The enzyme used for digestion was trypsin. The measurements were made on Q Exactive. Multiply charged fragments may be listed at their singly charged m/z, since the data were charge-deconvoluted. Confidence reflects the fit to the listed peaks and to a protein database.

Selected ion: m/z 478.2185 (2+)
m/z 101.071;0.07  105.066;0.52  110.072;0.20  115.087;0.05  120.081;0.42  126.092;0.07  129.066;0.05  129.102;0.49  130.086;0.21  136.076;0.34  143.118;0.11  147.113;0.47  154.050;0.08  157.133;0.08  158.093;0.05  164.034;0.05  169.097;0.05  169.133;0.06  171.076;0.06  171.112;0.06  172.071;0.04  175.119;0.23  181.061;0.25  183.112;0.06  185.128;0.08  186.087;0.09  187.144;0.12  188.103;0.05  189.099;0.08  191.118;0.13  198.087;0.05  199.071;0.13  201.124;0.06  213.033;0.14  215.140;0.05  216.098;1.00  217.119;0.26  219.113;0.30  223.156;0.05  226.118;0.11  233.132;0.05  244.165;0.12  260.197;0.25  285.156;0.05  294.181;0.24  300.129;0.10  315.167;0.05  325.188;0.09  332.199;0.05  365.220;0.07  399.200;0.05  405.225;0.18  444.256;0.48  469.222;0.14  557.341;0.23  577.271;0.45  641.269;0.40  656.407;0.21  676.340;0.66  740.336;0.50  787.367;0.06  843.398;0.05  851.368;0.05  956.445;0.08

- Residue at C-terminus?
  Arginine, symbol R.

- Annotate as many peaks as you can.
  y1 +R at 175.119, y3 +FM(+15.99) at 469.222, y5 +GD at 641.269, y6 +V at 740.336, b2 +SQ at 216.098, b3 +V at 315.167, y1-NH3 at 158.093, y3-CH4SO at 405.225, y5-CH4SO at 577.271, y6-CH4SO at 676.340, y7-NH3 at 851.368, b2-H2O at 198.087, b2-NH3 at 199.071, a2 at 188.103, internal QVG at 285.156, immonium Q at 101.071, immonium F at 120.081

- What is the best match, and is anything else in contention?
  SQVGDFM(+15.99)R, 98%